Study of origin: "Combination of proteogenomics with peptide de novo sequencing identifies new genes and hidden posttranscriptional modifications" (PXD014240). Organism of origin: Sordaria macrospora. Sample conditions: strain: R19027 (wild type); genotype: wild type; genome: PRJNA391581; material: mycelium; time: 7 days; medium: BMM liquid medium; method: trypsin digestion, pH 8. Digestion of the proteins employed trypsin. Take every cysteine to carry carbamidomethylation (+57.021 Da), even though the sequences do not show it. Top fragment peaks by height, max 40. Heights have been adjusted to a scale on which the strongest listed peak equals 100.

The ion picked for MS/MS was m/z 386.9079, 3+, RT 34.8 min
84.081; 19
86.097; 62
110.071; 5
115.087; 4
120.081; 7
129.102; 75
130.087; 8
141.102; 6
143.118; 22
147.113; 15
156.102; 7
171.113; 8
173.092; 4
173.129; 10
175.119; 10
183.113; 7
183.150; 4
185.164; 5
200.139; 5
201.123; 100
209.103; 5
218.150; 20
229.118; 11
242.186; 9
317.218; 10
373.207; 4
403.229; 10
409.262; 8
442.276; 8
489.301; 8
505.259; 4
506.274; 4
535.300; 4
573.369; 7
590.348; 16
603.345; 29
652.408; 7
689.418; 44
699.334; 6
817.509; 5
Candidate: DIIKVTTAVAK, 99%
Mods: none
Monoisotopic mass: 1157.7020 Da
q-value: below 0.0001
Fragment assignments: 84.081: K-NH3 immonium | 86.097: L/I immonium | 129.102: y(1)-H2O | 130.087: y(1)-NH3 | 143.118: internal-AV-CO | 147.113: y(1) | 171.113: internal-AV | 173.092: internal-TA | 200.139: y(2)-H2O | 201.123: a(2) | 218.150: y(2) | 229.118: b(2) | 242.186: internal-IK | 317.218: y(3) | 373.207: internal-VTTA | 409.262: y(8)^2 | 489.301: y(5) | 590.348: y(6) | 652.408: b(6)-H2O | 689.418: y(7) | 817.509: y(8)